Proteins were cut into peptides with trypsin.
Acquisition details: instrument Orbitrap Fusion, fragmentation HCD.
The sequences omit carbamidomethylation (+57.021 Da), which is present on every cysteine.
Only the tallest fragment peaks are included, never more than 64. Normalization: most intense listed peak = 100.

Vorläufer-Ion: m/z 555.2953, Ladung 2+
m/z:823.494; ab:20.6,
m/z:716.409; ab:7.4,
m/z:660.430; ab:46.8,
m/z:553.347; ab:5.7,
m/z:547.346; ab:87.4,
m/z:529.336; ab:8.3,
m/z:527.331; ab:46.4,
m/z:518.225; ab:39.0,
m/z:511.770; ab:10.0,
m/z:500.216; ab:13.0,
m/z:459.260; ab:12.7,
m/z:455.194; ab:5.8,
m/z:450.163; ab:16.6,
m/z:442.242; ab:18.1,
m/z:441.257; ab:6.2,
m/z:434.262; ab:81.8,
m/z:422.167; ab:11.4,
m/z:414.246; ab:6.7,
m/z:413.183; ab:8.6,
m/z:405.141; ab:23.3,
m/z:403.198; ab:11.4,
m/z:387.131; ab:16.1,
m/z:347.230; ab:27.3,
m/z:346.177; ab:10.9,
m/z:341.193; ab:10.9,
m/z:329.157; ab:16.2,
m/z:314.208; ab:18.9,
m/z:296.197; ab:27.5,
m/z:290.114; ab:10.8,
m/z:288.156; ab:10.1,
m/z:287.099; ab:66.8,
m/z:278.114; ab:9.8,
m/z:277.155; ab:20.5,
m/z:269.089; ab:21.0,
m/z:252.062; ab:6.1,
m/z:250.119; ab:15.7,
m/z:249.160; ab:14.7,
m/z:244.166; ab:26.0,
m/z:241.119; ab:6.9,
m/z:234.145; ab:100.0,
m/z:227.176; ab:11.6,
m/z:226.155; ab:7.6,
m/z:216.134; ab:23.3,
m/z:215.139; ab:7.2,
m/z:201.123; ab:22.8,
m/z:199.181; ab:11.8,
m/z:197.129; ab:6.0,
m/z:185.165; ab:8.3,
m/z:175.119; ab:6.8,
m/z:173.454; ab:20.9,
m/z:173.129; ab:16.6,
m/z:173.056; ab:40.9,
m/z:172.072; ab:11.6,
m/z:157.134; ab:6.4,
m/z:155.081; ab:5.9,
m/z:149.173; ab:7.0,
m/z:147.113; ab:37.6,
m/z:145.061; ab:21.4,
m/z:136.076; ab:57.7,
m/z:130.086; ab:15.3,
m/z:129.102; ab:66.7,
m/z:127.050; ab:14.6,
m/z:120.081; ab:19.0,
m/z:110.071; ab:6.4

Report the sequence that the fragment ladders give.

Precursor: m/z 555.2953; charge: 2+; neutral mass: 1108.576 Da.

Take water plus a proton (19.018) as the start and read the y series from the C-terminus:
y1 147.113: +128.095 = K
y2 234.145: +87.032 = S
y3 347.230: +113.085 = L/I
y4 434.262: +87.032 = S
y5 547.346: +113.084 = L/I
y6 660.430: +113.084 = L/I
y7 823.494: +163.064 = Y
MH+ exceeds the last y ion by 286.09, corresponding to unidentified residues

The b ladder begins at 1.007 (a proton) and is read from the N-terminus:
b2 173.056: +172.049 = maybe D + G; order not shown
b3 287.099: +114.043 = N
b4 450.163: +163.064 = Y

These singly charged ions give only part of the sequence: [gap 172.049]NYLLSLSK. I and L are not distinguished.

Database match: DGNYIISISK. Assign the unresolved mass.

DG accounts for the 172.049 gap (calc. 172.048).
Peptide mass: 1108.576 Da (calculated).

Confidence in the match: very high
Fragment annotation: y1-H2O at 129.10, y1-NH3 at 130.09, immonium Y at 136.08, a2 at 145.06, y1 at 147.11, internal GN at 172.07, b2 at 173.06, internal IS-CO at 173.13, internal II-CO at 199.18, internal IS at 201.12, y2-H2O at 216.13, internal II at 227.18, y2 at 234.15, internal YI-CO at 249.16, internal NY-CO at 250.12, b3-H2O at 269.09, internal YI at 277.16, internal NY at 278.11, b3 at 287.10, internal SIS at 288.16, internal IIS-H2O at 296.20, internal IIS at 314.21, y3 at 347.23, a4 at 422.17, y4 at 434.26, b4 at 450.16, y5-H2O at 529.34, y5 at 547.35, y6 at 660.43, y7 at 823.49